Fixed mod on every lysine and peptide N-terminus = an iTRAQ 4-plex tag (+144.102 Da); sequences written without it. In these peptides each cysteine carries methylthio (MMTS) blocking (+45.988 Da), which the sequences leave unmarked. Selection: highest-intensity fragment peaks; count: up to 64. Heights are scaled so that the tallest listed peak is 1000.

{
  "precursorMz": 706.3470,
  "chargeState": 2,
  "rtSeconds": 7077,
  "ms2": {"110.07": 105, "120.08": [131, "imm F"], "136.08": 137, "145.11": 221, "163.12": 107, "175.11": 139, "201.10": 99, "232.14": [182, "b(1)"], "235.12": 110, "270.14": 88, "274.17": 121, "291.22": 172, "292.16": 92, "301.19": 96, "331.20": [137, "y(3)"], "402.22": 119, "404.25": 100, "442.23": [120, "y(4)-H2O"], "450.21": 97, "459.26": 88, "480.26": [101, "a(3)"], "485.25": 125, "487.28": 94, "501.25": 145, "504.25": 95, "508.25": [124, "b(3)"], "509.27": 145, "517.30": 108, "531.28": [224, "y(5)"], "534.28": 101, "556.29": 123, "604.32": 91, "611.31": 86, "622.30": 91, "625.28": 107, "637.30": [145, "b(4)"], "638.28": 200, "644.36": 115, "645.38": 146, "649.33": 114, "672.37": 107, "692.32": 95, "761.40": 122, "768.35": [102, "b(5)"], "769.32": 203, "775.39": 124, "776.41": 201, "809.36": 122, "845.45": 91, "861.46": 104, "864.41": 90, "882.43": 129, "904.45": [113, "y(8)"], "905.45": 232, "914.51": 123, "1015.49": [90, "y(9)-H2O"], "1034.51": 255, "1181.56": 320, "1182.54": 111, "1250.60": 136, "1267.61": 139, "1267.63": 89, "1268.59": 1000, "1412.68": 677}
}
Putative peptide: SFEEMLAEVGR, secure
Formula: C58[13C]3H98N15[15N]O20S
Calculated mass: 1410.6935 Da
Precursor mass error: -9.9 ppm
Intensity explained: 15%
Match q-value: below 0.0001
Protein match: Transaldolase (tal, A0A2W1K779)
Residues: 350-360
Residues whose order the peaks leave open: F2-E3, A7-E8, V9-R11

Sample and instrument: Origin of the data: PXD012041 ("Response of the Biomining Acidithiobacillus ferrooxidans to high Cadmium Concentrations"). Sample from Acidithiobacillus ferrooxidans ATCC 53993. The protease here was trypsin. What were the spectra measured on? TripleTOF 5600.